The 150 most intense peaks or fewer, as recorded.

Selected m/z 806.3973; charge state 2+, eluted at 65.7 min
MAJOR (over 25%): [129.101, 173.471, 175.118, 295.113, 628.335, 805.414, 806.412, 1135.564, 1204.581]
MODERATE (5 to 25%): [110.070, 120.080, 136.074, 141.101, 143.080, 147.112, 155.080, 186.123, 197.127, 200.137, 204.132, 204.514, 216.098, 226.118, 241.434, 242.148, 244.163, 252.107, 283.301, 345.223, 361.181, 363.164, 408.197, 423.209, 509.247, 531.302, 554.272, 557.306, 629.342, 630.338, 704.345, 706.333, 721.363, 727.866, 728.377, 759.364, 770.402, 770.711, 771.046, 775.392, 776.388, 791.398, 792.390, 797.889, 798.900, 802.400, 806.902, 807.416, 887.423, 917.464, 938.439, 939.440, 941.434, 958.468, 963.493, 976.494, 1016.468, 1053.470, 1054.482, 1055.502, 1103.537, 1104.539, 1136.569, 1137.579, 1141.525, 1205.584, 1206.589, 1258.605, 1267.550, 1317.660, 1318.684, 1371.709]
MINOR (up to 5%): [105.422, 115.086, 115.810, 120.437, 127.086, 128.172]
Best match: [Carbamyl]-NHLTGEFGGVPDVAR [probable, 85%]
PTMs: carbamylation on the N-terminus | Formula: C69H106N22O23 | Monoisotopic mass: 1610.7801 Da | Mass error: -0.0 ppm | Intensity explained: 27% | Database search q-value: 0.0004
Identified fragments: [(110.070, "immonium H"), (120.080, "immonium F"), (175.118, "y1"), (295.113, "b2"), (345.223, "y3"), (408.197, "b3"), (509.247, "b4"), (557.306, "y5"), (727.866, "y14++"), (770.402, "y8"), (797.889, "p-NH3++"), (917.464, "y9"), (1055.502, "b10"), (1103.537, "y11"), (1104.539, "y11 isotope"), (1204.581, "y12"), (1205.584, "y12 isotope"), (1206.589, "y12 2nd isotope"), (1267.550, "b12"), (1317.660, "y13")]

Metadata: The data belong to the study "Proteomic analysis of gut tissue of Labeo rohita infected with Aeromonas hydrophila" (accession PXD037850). The sample comes from Labeo rohita. The digest was prepared with trypsin. The measurements used Orbitrap Fusion as the mass spectrometer and HCD for fragmentation.